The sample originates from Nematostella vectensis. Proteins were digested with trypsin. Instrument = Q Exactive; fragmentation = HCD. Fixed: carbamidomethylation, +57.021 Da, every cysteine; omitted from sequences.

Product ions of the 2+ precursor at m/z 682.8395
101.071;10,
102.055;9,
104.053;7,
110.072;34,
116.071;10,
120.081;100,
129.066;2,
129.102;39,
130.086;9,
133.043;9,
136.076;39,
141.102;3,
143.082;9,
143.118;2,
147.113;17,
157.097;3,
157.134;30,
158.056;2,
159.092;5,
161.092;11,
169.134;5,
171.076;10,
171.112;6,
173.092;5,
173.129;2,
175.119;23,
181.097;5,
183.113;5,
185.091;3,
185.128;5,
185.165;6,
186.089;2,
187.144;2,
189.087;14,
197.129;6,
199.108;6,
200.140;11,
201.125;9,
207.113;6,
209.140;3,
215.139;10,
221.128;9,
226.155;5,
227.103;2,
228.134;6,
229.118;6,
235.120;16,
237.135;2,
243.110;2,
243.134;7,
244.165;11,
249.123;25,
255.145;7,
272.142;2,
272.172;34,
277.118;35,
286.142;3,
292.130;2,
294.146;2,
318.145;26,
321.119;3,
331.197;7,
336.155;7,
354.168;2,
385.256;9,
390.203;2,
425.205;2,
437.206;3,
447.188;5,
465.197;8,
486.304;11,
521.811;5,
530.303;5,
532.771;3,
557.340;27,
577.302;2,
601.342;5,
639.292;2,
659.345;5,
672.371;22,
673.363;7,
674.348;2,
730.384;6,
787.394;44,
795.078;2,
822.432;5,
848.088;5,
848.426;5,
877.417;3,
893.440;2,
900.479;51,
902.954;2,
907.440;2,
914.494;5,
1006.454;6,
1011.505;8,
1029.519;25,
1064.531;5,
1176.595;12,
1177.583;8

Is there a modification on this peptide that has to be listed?
The answer is no.

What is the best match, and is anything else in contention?
1. STFELDDATLPR	99%

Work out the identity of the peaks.
175.119 -> y_1; 272.172 -> y_2; 385.256 -> y_3; 486.304 -> y_4; 557.340 -> y_5; 672.371 -> y_6; 787.394 -> y_7; 900.479 -> y_8; 1029.519 -> y_9; 1176.595 -> y_10; 189.087 -> b_2; 336.155 -> b_3; 465.197 -> b_4; 255.145 -> y_2-17; 1011.505 -> y_9-18; 171.076 -> b_2-18; 318.145 -> b_3-18; 447.188 -> b_4-18; 161.092 -> a_2; 437.206 -> a_4; 173.092 -> int. AT; 187.144 -> int. TL-28; 197.129 -> int. TL-18; 201.125 -> int. LD-28; 215.139 -> int. TL; 221.128 -> int. TF-28; 229.118 -> int. LD; 243.134 -> int. EL; 249.123 -> int. TF; 277.118 -> int. FE; 390.203 -> int. FEL; 102.055 -> E immonium; 120.081 -> F immonium

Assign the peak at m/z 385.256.
Assignment for m/z 385.256: y_3, i.e. the last 3 residues (LPR), charge 1+.

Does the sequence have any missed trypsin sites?
It has none.

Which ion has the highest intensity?
Peak m/z 120.081 -> F immonium: the immonium ion of phenylalanine.

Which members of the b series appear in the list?
b2, b3 and b4.